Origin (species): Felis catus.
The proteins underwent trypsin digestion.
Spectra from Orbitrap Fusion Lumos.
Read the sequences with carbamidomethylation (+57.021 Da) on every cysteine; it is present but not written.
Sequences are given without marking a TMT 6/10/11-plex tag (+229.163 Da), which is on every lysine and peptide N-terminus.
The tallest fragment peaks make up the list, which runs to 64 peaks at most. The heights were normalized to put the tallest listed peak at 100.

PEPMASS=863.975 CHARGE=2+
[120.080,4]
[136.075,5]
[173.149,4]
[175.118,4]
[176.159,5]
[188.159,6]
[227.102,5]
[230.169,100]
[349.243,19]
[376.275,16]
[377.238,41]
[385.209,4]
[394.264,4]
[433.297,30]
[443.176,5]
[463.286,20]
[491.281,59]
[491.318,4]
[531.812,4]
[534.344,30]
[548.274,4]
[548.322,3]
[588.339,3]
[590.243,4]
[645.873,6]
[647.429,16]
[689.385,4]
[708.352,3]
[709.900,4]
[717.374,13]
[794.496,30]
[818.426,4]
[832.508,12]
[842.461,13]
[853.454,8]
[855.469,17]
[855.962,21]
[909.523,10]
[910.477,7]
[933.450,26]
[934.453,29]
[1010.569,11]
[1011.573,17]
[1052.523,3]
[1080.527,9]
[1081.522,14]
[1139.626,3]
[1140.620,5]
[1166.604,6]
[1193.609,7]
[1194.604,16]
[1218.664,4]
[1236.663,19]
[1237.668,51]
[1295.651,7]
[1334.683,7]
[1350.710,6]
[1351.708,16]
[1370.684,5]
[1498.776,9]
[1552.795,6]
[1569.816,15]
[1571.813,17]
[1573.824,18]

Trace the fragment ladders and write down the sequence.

The precursor m/z of 863.975 at charge 2+ translates to a neutral mass of 1725.935 Da.

y fragments, read from the C-terminus, starting with one water and one proton (19.018):
y1 376.275: +357.257 = K(+229.16)
y2 433.297: +57.022 = G
y3 534.344: +101.047 = T
y4 647.429: +113.085 = L/I
y5 794.496: +147.067 = F
y6 909.523: +115.027 = D
y7 1010.569: +101.046 = T
y9 1236.663: +226.094 = perhaps E + P (order unknown)
y10 1350.710: +114.047 = N
Interval from the last y ion to the full peptide (MH+): 376.23 = F with the terminal +229.16

b series (read from the N-terminus; start 1.007, a proton):
b1 377.238: +376.231 = F with the terminal +229.16
b2 491.281: +114.043 = N
b3 588.339: +97.058 = P
b4 717.374: +129.035 = E
b5 818.426: +101.052 = T
b6 933.450: +115.024 = D
b7 1080.527: +147.077 = F
b8 1193.609: +113.082 = L/I
From the last b ion to the whole peptide (MH+, less water): 515.32 = residues not identified by this step

It matches FNPETDFLTGK, which is 1725.934 Da by calculation. The mass differences alone cannot distinguish L from I.

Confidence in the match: 99%
Fragment ions: 120.080 = imm F; 227.102 = PE internal; 230.169 = tag ion; 349.243 = a1; 376.275 = y1; 377.238 = b1; 433.297 = y2; 443.176 = PETD internal; 463.286 = a2; 491.281 = b2; 534.344 = y3; 588.339 = b3; 590.243 = PETDF internal; 647.429 = y4; 689.385 = a4; 717.374 = b4; 794.496 = y5; 818.426 = b5; 909.523 = y6; 933.450 = b6; 934.453 = b6 isotope; 1010.569 = y7; 1052.523 = a7; 1080.527 = b7; 1193.609 = b8; 1218.664 = y9-H2O; 1236.663 = y9; 1350.710 = y10